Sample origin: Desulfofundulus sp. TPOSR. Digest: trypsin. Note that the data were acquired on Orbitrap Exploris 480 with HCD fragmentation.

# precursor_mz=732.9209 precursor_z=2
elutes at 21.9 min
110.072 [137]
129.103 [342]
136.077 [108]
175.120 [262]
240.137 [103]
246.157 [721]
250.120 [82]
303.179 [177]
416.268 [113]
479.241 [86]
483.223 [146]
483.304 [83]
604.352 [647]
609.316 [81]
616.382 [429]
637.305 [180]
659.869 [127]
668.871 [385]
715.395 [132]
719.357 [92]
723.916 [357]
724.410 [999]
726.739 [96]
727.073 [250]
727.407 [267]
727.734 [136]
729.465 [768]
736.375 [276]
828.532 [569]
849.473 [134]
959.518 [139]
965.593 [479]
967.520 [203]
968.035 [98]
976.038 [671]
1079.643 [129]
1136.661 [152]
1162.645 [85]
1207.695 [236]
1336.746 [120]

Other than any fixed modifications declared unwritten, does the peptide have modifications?
No reportable modification.

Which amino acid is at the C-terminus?
The residue is arginine (R).

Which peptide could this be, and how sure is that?
- KEAGNHVISIIGAR (99%)

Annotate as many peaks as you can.
110.072	Imm-H
175.120	y1+
240.137	b2-H2O+
246.157	y2+
303.179	y3+
416.268	y4+
483.223	b5-NH3+
483.304	y9++
604.352	y12++
609.316	a6+
616.382	y6+
637.305	b6+
659.869	y13-H2O++
668.871	y13++
719.357	b7-NH3+
723.916	p-H2O++
724.410	p-NH3++
729.465	y7+
736.375	b7+
828.532	y8+
849.473	b8+
965.593	y9+
1079.643	y10+
1136.661	y11+
1162.645	b11+
1207.695	y12+
1336.746	y13+